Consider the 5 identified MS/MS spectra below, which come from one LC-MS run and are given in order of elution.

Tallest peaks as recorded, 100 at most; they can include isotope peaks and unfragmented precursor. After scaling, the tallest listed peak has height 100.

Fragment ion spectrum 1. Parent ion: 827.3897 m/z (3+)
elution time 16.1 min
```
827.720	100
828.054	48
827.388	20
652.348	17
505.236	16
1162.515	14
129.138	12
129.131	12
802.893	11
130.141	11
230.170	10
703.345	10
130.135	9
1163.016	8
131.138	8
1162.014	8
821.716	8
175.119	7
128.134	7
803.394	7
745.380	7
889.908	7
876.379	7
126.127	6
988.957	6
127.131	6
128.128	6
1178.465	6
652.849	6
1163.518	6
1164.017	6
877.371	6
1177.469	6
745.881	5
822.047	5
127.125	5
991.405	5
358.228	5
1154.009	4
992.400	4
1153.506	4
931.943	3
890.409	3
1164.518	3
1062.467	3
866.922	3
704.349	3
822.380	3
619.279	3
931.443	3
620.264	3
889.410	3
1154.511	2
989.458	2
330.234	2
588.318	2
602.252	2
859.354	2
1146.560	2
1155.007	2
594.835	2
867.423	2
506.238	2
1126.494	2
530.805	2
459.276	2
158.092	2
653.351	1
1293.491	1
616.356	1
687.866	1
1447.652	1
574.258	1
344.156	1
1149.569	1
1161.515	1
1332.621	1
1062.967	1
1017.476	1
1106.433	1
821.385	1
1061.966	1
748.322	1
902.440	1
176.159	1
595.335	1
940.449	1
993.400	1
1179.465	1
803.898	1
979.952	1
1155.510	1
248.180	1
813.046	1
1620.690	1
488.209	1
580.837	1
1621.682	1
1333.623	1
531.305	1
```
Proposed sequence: [+229.1629]-QTEDK[+229.1629]QDADDQENGSGER
Probability correct: 99%
Calculated mass: 2479.1465 Da; Share of listed intensity explained: 54%; Cleavages seen: 14 of 17
Fragment matches: 126.13 = tag reporter | 127.13 = tag reporter | 127.13 = tag reporter | 128.13 = tag reporter | 128.13 = tag reporter | 129.13 = tag reporter | 129.14 = tag reporter | 130.14 = tag reporter | 130.14 = tag reporter | 131.14 = tag reporter | 158.09 = y1-NH3 | 175.12 = y1 | 230.17 = tag ion | 330.23 = a1 | 344.16 = y3-NH3 | 358.23 = b1 | 459.28 = b2 | 488.21 = y5-NH3 | 505.24 = y5 | 506.24 = y5 13C | 530.81 = b5 2+ | 531.31 = b5 2+ 13C | 588.32 = b3 | 594.84 = b6 2+ | 595.34 = b6 2+ 13C | 602.25 = y6-NH3 | 619.28 = y6 | 652.35 = b7 2+ | 652.85 = b7 2+ 13C | 653.35 = b7 2+ 13C2 | 687.87 = b8 2+ | 703.35 = b4 | 704.35 = b4 13C | 745.38 = b9 2+ | 745.88 = b9 2+ 13C | 748.32 = y7 | 802.89 = b10 2+ | 803.39 = b10 2+ 13C | 803.90 = b10 2+ 13C2 | 821.39 = p-H2O 3+ | 821.72 = p-NH3 3+ | 822.05 = p-NH3 3+ 13C | 822.38 = p-NH3 3+ 13C2 | 827.39 = p 3+ | 859.35 = y8-NH3 | 866.92 = b11 2+ | 867.42 = b11 2+ 13C | 876.38 = y8 | 889.41 = y14 2+ | 931.44 = b12 2+ | 931.94 = b12 2+ 13C | 979.95 = b13-NH3 2+ | 991.41 = y9 | 992.40 = y9 13C | 993.40 = y9 13C2 | 1061.97 = y17 2+ | 1106.43 = y10 | 1177.47 = y11 | 1178.47 = y11 13C | 1179.47 = y11 13C2

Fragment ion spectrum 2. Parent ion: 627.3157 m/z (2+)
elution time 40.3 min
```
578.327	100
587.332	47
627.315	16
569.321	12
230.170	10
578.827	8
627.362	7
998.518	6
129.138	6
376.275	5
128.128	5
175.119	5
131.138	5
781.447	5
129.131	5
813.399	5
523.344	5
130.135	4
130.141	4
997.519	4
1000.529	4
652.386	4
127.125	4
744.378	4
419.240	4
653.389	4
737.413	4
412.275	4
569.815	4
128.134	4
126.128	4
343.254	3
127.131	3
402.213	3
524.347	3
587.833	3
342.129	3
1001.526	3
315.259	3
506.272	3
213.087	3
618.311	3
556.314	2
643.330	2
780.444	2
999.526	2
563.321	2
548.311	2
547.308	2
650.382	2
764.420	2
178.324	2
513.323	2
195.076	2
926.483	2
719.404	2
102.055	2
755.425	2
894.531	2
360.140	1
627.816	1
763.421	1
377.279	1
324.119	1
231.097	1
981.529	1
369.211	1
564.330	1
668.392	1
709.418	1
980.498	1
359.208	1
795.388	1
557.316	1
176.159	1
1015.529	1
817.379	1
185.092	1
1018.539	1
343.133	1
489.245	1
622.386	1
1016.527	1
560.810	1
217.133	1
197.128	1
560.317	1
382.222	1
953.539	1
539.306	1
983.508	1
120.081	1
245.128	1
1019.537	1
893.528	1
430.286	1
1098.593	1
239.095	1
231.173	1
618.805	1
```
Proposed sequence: [+229.1629]-LS[+79.9663]THSPFR
Probability correct: 98%
Calculated mass: 1252.6168 Da; Share of listed intensity explained: 57%; Cleavages seen: 6 of 7
Fragment matches: 120.08 = imm. F | 126.13 = tag reporter | 127.13 = tag reporter | 127.13 = tag reporter | 128.13 = tag reporter | 128.13 = tag reporter | 129.13 = tag reporter | 129.14 = tag reporter | 130.14 = tag reporter | 130.14 = tag reporter | 131.14 = tag reporter | 175.12 = y1 | 185.09 = int SP | 230.17 = tag ion | 231.17 = tag ion 13C | 245.13 = y4-NH3 2+ | 315.26 = a1 | 343.25 = b1 | 369.21 = b5-H3PO4 2+ | 402.21 = y3-NH3 | 412.28 = b2-H3PO4 | 419.24 = y3 | 489.25 = y4-NH3 | 506.27 = y4 | 513.32 = b3-H3PO4 | 578.33 = p-H3PO4 2+ | 578.83 = p-H3PO4 2+ 13C | 618.31 = p-H2O 2+ | 627.32 = p 2+ | 627.82 = p 2+ 13C | 643.33 = y5 | 650.38 = b4-H3PO4 | 737.41 = b5-H3PO4 | 744.38 = y6 | 813.40 = y7-H3PO4 | 817.38 = b5-H2O | 981.53 = b7-H3PO4

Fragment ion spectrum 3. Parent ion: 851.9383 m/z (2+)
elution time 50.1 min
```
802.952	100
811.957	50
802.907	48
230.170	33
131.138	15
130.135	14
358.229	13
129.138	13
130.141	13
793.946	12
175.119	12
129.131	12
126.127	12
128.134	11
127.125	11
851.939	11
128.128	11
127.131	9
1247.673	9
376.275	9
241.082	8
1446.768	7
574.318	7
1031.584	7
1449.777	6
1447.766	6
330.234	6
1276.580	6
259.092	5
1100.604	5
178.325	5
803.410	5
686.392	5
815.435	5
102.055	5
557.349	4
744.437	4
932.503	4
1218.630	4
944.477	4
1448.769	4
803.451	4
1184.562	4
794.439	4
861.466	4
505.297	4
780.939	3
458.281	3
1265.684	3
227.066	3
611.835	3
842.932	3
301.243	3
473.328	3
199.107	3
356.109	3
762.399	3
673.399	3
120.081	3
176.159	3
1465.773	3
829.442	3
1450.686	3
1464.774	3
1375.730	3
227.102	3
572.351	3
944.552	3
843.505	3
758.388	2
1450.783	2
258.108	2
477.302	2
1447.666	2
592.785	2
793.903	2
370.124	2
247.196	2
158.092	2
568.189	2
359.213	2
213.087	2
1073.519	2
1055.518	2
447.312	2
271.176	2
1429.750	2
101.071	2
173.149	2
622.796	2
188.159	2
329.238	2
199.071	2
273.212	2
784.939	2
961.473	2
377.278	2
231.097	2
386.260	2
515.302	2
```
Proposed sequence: [+229.1629]-QFS[+79.9663]STVATGQVLR
Probability correct: 99%
Calculated mass: 1701.8654 Da; Share of listed intensity explained: 55%; Cleavages seen: 9 of 12
Fragment matches: 101.07 = imm. Q | 120.08 = imm. F | 126.13 = tag reporter | 127.13 = tag reporter | 127.13 = tag reporter | 128.13 = tag reporter | 128.13 = tag reporter | 129.13 = tag reporter | 129.14 = tag reporter | 130.14 = tag reporter | 130.14 = tag reporter | 131.14 = tag reporter | 158.09 = y1-NH3 | 175.12 = y1 | 230.17 = tag ion | 271.18 = y2-NH3 | 330.23 = a1 | 358.23 = b1 | 477.30 = a2 | 505.30 = b2 | 572.35 = y5 | 574.32 = b3-H3PO4 | 673.40 = y6 | 744.44 = y7 | 762.40 = b5-H3PO4 | 802.95 = p-H3PO4 2+ | 803.45 = p-H3PO4 2+ 13C | 842.93 = p-H2O 2+ | 843.51 = y8 | 851.94 = p 2+ | 861.47 = b6-H3PO4 | 932.50 = b7-H3PO4 | 944.55 = y9 | 1031.58 = y10 | 1100.60 = y11-H3PO4 | 1218.63 = b10-H3PO4 | 1247.67 = y12-H3PO4

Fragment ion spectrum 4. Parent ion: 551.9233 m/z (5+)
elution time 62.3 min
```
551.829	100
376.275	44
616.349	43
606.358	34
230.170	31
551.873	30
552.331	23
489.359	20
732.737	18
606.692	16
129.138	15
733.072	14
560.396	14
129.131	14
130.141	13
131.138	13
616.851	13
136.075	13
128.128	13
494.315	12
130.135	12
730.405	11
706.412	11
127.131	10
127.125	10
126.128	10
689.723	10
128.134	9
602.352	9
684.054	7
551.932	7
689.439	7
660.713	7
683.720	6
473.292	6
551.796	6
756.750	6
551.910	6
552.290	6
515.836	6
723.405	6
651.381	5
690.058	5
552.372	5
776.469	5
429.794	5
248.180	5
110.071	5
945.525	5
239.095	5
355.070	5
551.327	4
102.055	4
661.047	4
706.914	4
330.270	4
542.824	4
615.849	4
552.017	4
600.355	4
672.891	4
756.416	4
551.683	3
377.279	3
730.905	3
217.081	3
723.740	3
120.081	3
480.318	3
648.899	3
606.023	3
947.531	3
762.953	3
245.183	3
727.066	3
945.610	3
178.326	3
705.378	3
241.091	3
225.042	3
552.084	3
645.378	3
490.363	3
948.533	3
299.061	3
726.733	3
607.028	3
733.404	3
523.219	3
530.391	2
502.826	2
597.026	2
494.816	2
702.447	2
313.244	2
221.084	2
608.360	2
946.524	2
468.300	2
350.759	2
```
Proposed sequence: [+229.1629]-LK[+229.1629]GTEDELDK[+229.1629]YSEALK[+229.1629]
Probability correct: 99%
Calculated mass: 2754.5827 Da; Share of listed intensity explained: 61%; Cleavages seen: 12 of 15
Fragment matches: 102.06 = imm. E | 126.13 = tag reporter | 127.13 = tag reporter | 127.13 = tag reporter | 128.13 = tag reporter | 128.13 = tag reporter | 129.13 = tag reporter | 129.14 = tag reporter | 130.14 = tag reporter | 130.14 = tag reporter | 131.14 = tag reporter | 136.08 = imm. Y | 217.08 = int SE | 230.17 = tag ion | 245.18 = y2 2+ | 350.76 = b2 2+ | 376.28 = y1 | 377.28 = y1 13C | 429.79 = b4 2+ | 473.29 = int DK[+229.1629] | 489.36 = y2 | 490.36 = y2 13C | 494.32 = b5 2+ | 494.82 = b5 2+ 13C | 542.82 = b6-H2O 2+ | 560.40 = y3 | 606.36 = b10 3+ | 606.69 = b10 3+ 13C | 607.03 = b10 3+ 13C2 | 608.36 = int K[+229.1629]YS | 616.35 = b7 2+ | 616.85 = b7 2+ 13C | 645.38 = int K[+229.1629]GTE | 648.90 = y7 2+ | 660.71 = b11 3+ | 661.05 = b11 3+ 13C | 672.89 = b8 2+ | 689.44 = y4 | 689.72 = b12 3+ | 690.06 = b12 3+ 13C | 706.41 = y8 2+ | 706.91 = y8 2+ 13C | 730.41 = b9 2+ | 730.91 = b9 2+ 13C | 732.74 = b13 3+ | 733.07 = b13 3+ 13C | 733.40 = b13 3+ 13C2 | 756.42 = b14 3+ | 756.75 = b14 3+ 13C | 762.95 = y9 2+ | 776.47 = y5

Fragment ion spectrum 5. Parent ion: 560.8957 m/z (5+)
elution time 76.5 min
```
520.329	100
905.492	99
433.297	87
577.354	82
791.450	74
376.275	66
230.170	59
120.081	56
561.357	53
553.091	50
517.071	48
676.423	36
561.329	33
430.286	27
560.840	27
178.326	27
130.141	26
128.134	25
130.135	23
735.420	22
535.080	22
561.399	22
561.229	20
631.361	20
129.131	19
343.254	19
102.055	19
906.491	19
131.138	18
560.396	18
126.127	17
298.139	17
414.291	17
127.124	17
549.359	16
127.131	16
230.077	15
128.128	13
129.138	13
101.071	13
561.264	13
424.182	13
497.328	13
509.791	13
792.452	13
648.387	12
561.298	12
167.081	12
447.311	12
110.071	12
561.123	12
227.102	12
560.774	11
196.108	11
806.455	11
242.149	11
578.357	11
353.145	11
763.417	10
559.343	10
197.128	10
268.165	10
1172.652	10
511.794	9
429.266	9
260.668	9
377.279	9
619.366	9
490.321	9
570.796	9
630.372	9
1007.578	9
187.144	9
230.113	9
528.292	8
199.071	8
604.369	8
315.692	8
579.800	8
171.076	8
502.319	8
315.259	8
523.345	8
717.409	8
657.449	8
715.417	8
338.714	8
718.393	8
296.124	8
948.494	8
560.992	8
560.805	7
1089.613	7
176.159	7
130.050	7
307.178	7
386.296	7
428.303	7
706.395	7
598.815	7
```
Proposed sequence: [+229.1629]-ISFVDNIATLQLGS[+79.9663]PEASQSGK[+229.1629]
Probability correct: 85%
Other possibilities: [+229.1629]-ISFVDNIAT[+79.9663]LQLGSPEASQSGK[+229.1629] (10%)
The doubt is over which residue is modified.
Calculated mass: 2799.4461 Da; Share of listed intensity explained: 62%; Cleavages seen: 13 of 21
Fragment matches (best match): 101.07 = imm. Q | 102.06 = imm. E | 120.08 = imm. F | 126.13 = tag reporter | 127.12 = tag reporter | 127.13 = tag reporter | 128.13 = tag reporter | 128.13 = tag reporter | 129.13 = tag reporter | 129.14 = tag reporter | 130.14 = tag reporter | 130.14 = tag reporter | 131.14 = tag reporter | 227.10 = int PE | 230.08 = int DN | 230.17 = tag ion | 242.15 = int LQ | 260.67 = y3 2+ | 298.14 = int PEA | 315.26 = a1 | 315.69 = y4-H2O 2+ | 343.25 = b1 | 376.28 = y1 | 377.28 = y1 13C | 430.29 = b2 | 433.30 = y2 | 502.32 = y3-H2O | 520.33 = y3 | 549.36 = a3 | 577.35 = b3 | 578.36 = b3 13C | 579.80 = y10-H3PO4 2+ | 630.37 = y4-H2O | 631.36 = y4-NH3 | 648.39 = y4 | 676.42 = b4 | 717.41 = y5-H2O | 718.39 = y5-NH3 | 735.42 = y5 | 791.45 = b5 | 792.45 = b5 13C | 806.46 = y6 | 905.49 = b6 | 906.49 = b6 13C | 948.49 = y16 2+ | 1089.61 = b8 | 1172.65 = b9-H2O

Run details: The sample was obtained from Mus musculus. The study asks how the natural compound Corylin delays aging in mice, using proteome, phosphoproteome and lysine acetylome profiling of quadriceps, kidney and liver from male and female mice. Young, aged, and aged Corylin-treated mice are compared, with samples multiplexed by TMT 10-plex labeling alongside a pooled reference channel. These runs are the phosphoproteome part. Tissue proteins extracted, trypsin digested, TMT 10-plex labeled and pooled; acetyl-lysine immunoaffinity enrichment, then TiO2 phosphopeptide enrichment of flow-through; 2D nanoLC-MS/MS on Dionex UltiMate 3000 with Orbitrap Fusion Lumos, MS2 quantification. Cleaved with trypsin. Instrument of acquisition: Orbitrap Fusion Lumos.